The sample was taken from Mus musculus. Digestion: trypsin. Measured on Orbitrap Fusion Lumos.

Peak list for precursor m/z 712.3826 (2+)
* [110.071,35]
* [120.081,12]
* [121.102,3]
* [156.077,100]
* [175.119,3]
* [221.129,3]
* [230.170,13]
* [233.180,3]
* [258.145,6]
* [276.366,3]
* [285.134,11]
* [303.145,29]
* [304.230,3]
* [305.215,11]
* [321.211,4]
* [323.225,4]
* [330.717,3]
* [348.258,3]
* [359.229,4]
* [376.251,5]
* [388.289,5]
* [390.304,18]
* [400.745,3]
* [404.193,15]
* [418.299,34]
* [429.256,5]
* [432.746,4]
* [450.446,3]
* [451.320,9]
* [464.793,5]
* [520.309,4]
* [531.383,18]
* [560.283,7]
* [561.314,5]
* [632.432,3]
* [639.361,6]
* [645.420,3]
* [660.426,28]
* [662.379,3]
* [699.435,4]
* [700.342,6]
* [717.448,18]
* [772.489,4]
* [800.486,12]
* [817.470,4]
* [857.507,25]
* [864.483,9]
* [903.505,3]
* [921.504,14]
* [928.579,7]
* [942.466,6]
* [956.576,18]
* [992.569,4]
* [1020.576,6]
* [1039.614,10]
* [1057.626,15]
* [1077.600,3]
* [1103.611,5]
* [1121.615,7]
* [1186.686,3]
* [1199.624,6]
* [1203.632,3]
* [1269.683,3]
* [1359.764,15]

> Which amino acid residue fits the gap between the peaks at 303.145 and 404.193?
Taking the difference yields 101.048, in agreement with threonine (T), residue mass 101.048.

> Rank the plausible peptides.
[TMTpro]-ILEGM[Oxidation]GVTFH
How sure: very high, 99%

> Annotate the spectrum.
110.07 (immonium H), 120.08 (immonium F), 156.08 (y1), 258.15 (internal GVT), 285.13 (y2-H2O), 303.15 (y2), 305.22 (cleaved tag), 390.30 (a1), 404.19 (y3), 418.30 (b1), 531.38 (b2), 560.28 (y5), 632.43 (a3), 660.43 (b3), 699.44 (b4-H2O), 700.34 (y7-CH4SO), 717.45 (b4), 800.49 (b5-CH4SO), 857.51 (b6-CH4SO), 864.48 (b5), 921.50 (b6), 942.47 (y9-CH4SO), 956.58 (b7-CH4SO), 1020.58 (b7), 1057.63 (b8-CH4SO), 1103.61 (b8-H2O), 1121.62 (b8)

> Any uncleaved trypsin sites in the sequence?
No missed sites.

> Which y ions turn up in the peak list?
y1, y2, y3 and y5.

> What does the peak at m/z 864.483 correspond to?
The ion b5 gives the peak at m/z 864.483; it corresponds to the first 5 residues (ILEGM), charge 1+.